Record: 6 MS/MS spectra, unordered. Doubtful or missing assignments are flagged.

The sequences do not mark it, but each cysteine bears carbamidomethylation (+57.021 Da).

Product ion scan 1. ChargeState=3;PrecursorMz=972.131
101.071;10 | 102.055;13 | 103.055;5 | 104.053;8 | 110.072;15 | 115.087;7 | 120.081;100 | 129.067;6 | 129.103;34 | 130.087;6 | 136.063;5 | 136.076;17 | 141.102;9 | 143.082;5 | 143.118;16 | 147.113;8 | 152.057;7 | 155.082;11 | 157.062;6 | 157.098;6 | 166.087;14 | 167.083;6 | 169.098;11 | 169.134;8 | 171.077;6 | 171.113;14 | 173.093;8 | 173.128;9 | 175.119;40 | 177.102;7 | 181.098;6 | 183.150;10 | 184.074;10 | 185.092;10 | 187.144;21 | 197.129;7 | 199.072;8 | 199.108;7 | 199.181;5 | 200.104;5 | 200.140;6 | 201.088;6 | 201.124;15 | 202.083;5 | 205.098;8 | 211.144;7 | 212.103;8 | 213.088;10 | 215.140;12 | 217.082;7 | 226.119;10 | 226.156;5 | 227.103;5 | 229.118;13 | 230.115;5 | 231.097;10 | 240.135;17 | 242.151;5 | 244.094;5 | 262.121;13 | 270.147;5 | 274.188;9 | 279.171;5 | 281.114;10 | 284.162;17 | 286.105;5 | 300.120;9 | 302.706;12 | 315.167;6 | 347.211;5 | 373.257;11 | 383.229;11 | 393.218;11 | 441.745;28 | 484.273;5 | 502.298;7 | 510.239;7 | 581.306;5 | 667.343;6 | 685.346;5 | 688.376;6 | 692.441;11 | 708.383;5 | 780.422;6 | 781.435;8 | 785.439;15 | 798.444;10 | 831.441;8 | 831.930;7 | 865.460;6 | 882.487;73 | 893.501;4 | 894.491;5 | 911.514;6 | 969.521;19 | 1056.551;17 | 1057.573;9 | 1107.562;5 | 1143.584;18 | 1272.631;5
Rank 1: TLS[Phospho]VTSNLLLDSSETESSSPPWEVVR picked at isotope +1
Reliability: possible
Could also be: TLSVTS[Phospho]NLLLDSSETESSSPPWEVVR picked at isotope +1 (unlikely); TLSVT[Phospho]SNLLLDSSETESSSPPWEVVR picked at isotope +1 (unlikely); TLSVTSNLLLDSS[Phospho]ETESSSPPWEVVR picked at isotope +1 (unlikely)
Source protein: Golgi complex component (NCU02554, Q7SHR1); Location: 185-210
Marked peaks (best match): 102.06 = Imm-E | 175.12 = y1 | 187.14 = a2 | 197.13 = b2-H2O | 215.14 = b2 | 274.19 = y2 | 284.16 = b3-H3PO4 | 315.17 = int SNL | 373.26 = y3 | 383.23 = b4-H3PO4 | 393.22 = y6^2 | 441.75 = y7^2 | 484.27 = b5-H3PO4 | 502.30 = y4 | 510.24 = int PPWE | 685.35 = b7-H3PO4 | 688.38 = y5 | 785.44 = y6 | 798.44 = b8-H3PO4 | 865.46 = y7-NH3 | 882.49 = y7 | 911.51 = b9-H3PO4 | 969.52 = y8 | 1056.55 = y9 | 1143.58 = y10 | 1272.63 = y11

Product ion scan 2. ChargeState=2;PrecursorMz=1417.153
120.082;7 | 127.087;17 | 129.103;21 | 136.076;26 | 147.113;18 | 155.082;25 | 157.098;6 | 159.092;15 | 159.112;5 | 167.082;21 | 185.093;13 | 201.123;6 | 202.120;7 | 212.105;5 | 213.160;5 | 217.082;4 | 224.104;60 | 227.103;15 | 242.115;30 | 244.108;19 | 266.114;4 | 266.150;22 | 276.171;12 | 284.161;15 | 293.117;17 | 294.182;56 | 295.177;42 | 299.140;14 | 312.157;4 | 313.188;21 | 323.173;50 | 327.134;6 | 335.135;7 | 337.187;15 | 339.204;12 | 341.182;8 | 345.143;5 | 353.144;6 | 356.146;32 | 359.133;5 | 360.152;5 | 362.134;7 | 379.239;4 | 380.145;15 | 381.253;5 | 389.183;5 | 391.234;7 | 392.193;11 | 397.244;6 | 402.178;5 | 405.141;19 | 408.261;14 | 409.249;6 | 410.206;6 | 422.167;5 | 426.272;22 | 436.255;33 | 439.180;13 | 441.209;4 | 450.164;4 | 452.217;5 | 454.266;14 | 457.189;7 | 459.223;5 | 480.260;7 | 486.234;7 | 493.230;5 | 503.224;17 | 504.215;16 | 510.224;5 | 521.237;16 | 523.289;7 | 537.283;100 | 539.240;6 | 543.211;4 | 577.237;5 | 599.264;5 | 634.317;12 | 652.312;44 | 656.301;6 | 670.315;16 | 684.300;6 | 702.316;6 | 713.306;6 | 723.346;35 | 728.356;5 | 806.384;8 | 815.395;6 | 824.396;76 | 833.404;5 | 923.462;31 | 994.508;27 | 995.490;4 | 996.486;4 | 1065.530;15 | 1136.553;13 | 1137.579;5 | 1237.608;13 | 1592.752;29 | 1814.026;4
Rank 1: GPSVLSEYYENPEETAAAVTADGWFK picked at isotope +2
Reliability: possible
Could also be: GPSVLSEYYEN[Deamidated]PEETAAAVTADGWFK picked at isotope +1 (unlikely)
Source protein: Acyl-CoA synthetase (NCU04380, Q7RZ92); Location: 520-545
Marked peaks (best match): 120.08 = Imm-F | 127.09 = a2 | 129.10 = y1-H2O | 136.08 = Imm-Y | 147.11 = y1 | 155.08 = b2 | 157.10 = int PS-CO | 159.09 = Imm-W | 167.08 = int PS-H2O | 185.09 = int PS | 201.12 = int LS | 212.11 = int NP | 213.16 = int VL | 217.08 = int SE | 224.10 = b3-H2O | 227.10 = int PE | 242.12 = b3 | 244.11 = int GW | 266.15 = int PSV-H2O | 276.17 = y2-H2O | 284.16 = int PSV | 294.18 = y2 | 299.14 = int YY-CO | 313.19 = a4 | 323.17 = b4-H2O | 327.13 = int YY | 341.18 = b4 | 345.14 = int TADG | 356.15 = int PEE | 359.13 = int DGW | 362.13 = int SEY-H2O | 380.15 = int SEY | 397.24 = int PSVL | 426.27 = a5 | 436.26 = b5-H2O | 454.27 = b5 | 480.26 = y3 | 493.23 = int LSEY | 523.29 = b6-H2O | 537.28 = y4 | 543.21 = int SEYY | 599.26 = int PEETAA | 652.31 = y5 | 723.35 = y6 | 806.38 = y7-H2O | 815.40 = b8-H2O | 824.40 = y7 | 833.40 = b8 | 923.46 = y8 | 994.51 = y9 | 1065.53 = y10 | 1237.61 = y12 | 1592.75 = y15

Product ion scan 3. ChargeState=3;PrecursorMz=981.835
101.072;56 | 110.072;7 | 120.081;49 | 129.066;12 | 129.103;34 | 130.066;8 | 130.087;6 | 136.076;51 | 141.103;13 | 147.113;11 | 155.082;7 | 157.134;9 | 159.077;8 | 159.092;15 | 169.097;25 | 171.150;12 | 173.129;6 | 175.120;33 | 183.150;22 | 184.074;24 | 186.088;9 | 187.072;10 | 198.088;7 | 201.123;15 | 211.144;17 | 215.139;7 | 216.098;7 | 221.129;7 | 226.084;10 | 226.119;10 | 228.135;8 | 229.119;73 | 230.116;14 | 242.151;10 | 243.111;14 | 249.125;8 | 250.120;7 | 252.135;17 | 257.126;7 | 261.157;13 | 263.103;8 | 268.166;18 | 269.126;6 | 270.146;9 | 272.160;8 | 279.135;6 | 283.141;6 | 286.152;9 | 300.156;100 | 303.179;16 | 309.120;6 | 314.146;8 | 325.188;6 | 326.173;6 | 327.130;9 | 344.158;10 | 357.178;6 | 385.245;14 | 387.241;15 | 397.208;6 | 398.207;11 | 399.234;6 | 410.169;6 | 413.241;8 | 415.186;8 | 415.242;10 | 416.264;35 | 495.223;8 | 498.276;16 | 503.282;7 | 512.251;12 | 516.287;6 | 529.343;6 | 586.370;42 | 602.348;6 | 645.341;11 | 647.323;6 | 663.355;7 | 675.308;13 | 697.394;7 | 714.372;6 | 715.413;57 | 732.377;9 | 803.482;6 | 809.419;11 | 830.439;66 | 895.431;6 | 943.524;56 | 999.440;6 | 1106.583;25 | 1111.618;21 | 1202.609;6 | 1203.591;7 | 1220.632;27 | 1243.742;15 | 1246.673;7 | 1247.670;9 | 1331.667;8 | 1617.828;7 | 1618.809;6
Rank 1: LDALPLGFTFSYPATQNYIDEGILQR picked at isotope +1
Reliability: confident
Elemental formula: C136H204N32O41; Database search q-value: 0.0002; Source protein: Phosphotransferase (emp-1, V5IP98); Location: 151-176
Marked peaks: 101.07 = Imm-Q | 120.08 = Imm-F | 136.08 = Imm-Y | 141.10 = int PA-CO | 159.08 = int DA-CO | 169.10 = int PA | 175.12 = y1 | 183.15 = int LP-CO | 187.07 = int DA | 201.12 = a2 | 211.14 = int LP | 221.13 = int FT-CO | 229.12 = b2 | 230.12 = int TQ | 242.15 = int LQ | 243.11 = int QN | 249.13 = int FT | 252.14 = int PAT-H2O | 268.17 = int PLG | 270.15 = int PAT | 272.16 = a3 | 286.15 = y2-NH3 | 300.16 = b3 | 303.18 = y2 | 344.16 = int TQN | 385.25 = a4 | 397.21 = int DALP | 398.21 = int PATQ | 399.23 = y3-NH3 | 413.24 = b4 | 415.19 = int IDEG | 416.26 = y3 | 495.22 = int FSYP | 512.25 = int PATQN | 516.29 = int PLGFT | 529.34 = y4 | 586.37 = y5 | 663.36 = int PLGFTF | 675.31 = int PATQNY | 715.41 = y6 | 809.42 = y14^2 | 830.44 = y7 | 943.52 = y8 | 1106.58 = y9 | 1220.63 = y10 | 1331.67 = y11-NH3 | 1617.83 = y14

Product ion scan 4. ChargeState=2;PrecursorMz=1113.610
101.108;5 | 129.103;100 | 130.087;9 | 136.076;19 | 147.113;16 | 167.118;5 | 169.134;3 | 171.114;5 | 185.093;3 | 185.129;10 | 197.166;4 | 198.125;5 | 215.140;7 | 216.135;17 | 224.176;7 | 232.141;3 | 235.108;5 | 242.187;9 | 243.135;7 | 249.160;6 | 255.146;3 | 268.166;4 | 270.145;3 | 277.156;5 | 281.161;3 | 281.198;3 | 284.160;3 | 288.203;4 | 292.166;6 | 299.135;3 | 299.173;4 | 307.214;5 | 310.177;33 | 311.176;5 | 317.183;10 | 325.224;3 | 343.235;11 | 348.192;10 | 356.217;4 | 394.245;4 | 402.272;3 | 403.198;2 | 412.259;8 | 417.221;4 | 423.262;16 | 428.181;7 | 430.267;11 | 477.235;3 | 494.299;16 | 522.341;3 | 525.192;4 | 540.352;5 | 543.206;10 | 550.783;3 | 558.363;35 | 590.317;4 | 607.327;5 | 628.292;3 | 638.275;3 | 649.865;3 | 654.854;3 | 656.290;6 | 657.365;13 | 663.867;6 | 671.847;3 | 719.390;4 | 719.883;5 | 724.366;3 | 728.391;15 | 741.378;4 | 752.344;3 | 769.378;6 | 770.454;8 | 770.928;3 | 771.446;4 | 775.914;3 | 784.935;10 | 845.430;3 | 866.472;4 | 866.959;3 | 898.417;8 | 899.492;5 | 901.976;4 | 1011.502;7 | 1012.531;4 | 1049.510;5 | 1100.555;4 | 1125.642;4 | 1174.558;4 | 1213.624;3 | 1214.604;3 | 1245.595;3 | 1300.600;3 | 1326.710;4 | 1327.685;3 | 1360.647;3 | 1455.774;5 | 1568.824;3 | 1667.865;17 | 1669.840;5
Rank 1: KLTSKPSNEDLLEIYALYK picked at isotope +1
Reliability: confident
Elemental formula: C102H165N23O32; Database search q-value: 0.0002; Source protein: ACB domain-containing protein (NCU06346, Q7S9W0); Location: 14-32
Marked peaks: 101.11 = a1 | 129.10 = y1-H2O | 130.09 = y1-NH3 | 136.08 = Imm-Y | 147.11 = y1 | 185.09 = int PS | 185.13 = int AL | 198.13 = int SK-H2O | 215.14 = int LT | 216.14 = int SK | 224.18 = b2-H2O | 235.11 = int YA | 242.19 = b2 | 243.14 = int LE | 249.16 = int IY-CO | 277.16 = int IY | 292.17 = y2-H2O | 299.14 = int PSN | 299.17 = int TSK-H2O | 310.18 = y2 | 317.18 = int TSK | 325.22 = b3-H2O | 343.24 = b3 | 348.19 = int IYA | 356.22 = int LLE | 402.27 = a4 | 412.26 = b4-H2O | 423.26 = y3 | 428.18 = int PSNE | 430.27 = b4 | 477.24 = int EIYA | 494.30 = y4 | 540.35 = b5-H2O | 543.21 = int PSNED | 550.78 = b10^2 | 558.36 = b5 | 607.33 = b11^2 | 654.85 = b12-H2O^2 | 656.29 = int PSNEDL | 657.37 = y5 | 663.87 = b12^2 | 719.39 = b13-H2O^2 | 719.88 = b13-NH3^2 | 728.39 = b13^2 | 770.45 = y6 | 784.94 = b14^2 | 866.47 = b15^2 | 899.49 = y7 | 901.98 = b16^2 | 1100.56 = b10 | 1125.64 = y9 | 1326.71 = b12 | 1455.77 = b13 | 1667.87 = y14

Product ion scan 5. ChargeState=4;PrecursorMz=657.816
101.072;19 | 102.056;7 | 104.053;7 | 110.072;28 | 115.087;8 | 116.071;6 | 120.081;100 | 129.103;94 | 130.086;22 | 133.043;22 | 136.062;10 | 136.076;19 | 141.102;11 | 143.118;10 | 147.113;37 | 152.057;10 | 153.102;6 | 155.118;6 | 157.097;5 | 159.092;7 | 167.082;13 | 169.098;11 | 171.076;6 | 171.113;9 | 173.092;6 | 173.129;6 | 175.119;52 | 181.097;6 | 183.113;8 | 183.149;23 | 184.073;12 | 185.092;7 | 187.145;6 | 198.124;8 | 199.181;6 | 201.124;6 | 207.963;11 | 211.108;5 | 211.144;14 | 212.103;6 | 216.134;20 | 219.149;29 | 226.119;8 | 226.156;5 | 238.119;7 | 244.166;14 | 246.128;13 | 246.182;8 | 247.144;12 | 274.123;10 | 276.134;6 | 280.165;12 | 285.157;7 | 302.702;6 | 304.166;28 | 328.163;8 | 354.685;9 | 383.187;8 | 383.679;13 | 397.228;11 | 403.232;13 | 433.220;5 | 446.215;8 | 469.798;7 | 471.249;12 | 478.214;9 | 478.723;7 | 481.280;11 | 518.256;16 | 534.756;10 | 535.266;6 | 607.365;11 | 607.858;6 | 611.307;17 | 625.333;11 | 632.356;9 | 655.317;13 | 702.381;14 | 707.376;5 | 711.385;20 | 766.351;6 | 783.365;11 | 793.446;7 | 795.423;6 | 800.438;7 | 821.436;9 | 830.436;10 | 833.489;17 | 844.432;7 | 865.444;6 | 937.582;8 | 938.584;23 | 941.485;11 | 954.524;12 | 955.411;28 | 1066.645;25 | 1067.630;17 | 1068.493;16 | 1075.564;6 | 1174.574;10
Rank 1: LPSIPRPNMS[Phospho]ICILGDQHDIDR picked at isotope +1
Reliability: possible
Could also be: LPS[Phospho]IPRPNMSICILGDQHDIDR picked at isotope +1 (unlikely)
Source protein: Large ribosomal subunit protein uL1 (crp-74, Q7RZS0); Location: 55-76
Marked peaks (best match): 101.07 = Imm-Q | 104.05 = Imm-M | 110.07 = Imm-H | 133.04 = Imm-C(cam) | 175.12 = y1 | 183.15 = a2 | 211.14 = b2 | 280.17 = b3-H2O | 328.16 = y5^2 | 383.19 = y6-H2O^2 | 383.68 = y6-NH3^2 | 403.23 = y3 | 478.21 = y8^2 | 518.26 = y4 | 534.76 = y9^2 | 655.32 = y5 | 766.35 = y6-NH3 | 783.37 = y6 | 865.44 = b15^2 | 955.41 = y8 | 1068.49 = y9 | 1075.56 = b10-H3PO4

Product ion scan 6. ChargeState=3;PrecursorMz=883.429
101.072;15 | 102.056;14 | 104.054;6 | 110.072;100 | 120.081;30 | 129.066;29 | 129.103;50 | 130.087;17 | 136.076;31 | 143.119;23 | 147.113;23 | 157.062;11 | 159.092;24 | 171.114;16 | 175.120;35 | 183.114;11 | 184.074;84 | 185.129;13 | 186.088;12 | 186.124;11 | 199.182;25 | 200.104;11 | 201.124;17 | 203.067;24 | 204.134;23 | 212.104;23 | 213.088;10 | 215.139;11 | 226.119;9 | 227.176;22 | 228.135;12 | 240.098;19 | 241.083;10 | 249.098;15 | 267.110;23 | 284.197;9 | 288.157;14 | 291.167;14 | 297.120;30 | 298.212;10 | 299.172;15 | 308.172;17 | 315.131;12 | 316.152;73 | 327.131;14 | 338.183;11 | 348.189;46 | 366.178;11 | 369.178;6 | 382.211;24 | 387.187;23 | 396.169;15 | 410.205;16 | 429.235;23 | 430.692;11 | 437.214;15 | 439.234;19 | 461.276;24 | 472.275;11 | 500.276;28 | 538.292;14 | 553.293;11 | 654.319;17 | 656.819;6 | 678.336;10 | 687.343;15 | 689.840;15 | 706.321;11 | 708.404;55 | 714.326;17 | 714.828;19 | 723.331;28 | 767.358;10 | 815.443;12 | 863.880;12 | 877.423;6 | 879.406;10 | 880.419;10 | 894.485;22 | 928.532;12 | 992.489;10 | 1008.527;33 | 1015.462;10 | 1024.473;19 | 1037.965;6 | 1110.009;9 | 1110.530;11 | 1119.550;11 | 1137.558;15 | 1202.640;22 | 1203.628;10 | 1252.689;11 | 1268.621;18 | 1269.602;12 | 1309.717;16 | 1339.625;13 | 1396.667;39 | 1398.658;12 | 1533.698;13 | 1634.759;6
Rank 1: SDILAVHEFTHGAMENWGLVTYR picked at isotope +2
Reliability: confident
Elemental formula: C119H176N32O35S; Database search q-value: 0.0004; Source protein: Aminopeptidase (NCU02319, Q7S416); Location: 446-468
Marked peaks: 102.06 = Imm-E | 104.05 = Imm-M | 110.07 = Imm-H | 120.08 = Imm-F | 136.08 = Imm-Y | 159.09 = Imm-W | 175.12 = y1 | 203.07 = b2 | 284.20 = int LAV | 288.16 = a3 | 298.21 = int ILA | 308.17 = int AVH | 316.15 = b3 | 338.18 = y2 | 366.18 = int VHE | 429.24 = b4 | 437.21 = int AVHE | 439.23 = y3 | 472.28 = a5 | 500.28 = b5 | 538.29 = y4 | 654.32 = b12^2 | 689.84 = b13^2 | 708.40 = y6 | 767.36 = y13^2 | 894.49 = y7 | 1008.53 = y8 | 1015.46 = y17-H2O^2 | 1024.47 = y17^2 | 1119.55 = y9-H2O | 1137.56 = y9 | 1268.62 = y10 | 1339.63 = y11 | 1396.67 = y12 | 1533.70 = y13 | 1634.76 = y14

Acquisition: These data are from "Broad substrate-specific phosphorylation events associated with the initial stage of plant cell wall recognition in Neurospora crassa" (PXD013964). The specimen is from Neurospora crassa. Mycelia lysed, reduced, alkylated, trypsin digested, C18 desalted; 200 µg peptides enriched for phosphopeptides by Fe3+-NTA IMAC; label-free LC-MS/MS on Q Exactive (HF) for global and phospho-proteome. The proteins were cleaved with trypsin.